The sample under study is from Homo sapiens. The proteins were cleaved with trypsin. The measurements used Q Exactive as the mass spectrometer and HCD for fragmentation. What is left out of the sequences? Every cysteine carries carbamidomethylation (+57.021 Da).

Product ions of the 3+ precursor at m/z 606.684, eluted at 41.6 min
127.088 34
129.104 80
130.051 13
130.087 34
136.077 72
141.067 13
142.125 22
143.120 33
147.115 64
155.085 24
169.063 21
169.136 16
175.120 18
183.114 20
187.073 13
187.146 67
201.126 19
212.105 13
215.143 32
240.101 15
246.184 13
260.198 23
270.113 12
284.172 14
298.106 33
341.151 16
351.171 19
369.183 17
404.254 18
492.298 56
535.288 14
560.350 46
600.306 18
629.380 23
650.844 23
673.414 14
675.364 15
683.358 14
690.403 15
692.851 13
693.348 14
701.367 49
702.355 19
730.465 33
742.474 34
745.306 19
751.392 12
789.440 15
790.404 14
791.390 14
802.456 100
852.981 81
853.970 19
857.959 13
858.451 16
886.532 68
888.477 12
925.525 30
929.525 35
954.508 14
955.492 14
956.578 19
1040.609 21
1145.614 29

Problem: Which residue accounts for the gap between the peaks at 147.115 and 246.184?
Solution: The gap is 99.069, which matches valine (V), residue mass 99.068.

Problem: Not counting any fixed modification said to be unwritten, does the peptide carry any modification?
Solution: No modifications to list.

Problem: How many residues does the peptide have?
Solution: Number of residues: 18.

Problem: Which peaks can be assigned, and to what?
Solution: 129.104 y1-H2O; 130.087 y1-NH3; 136.077 imm Y; 147.115 y1; 187.146 a2; 215.143 b2; 246.184 y2; 404.254 y4; 560.350 y6; 802.456 y16^2; 852.981 y17^2; 925.525 b9; 1145.614 b11

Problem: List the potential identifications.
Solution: LTGLRPGTEYGIGVSAVK
Confidence in the match: 99%
Also possible: none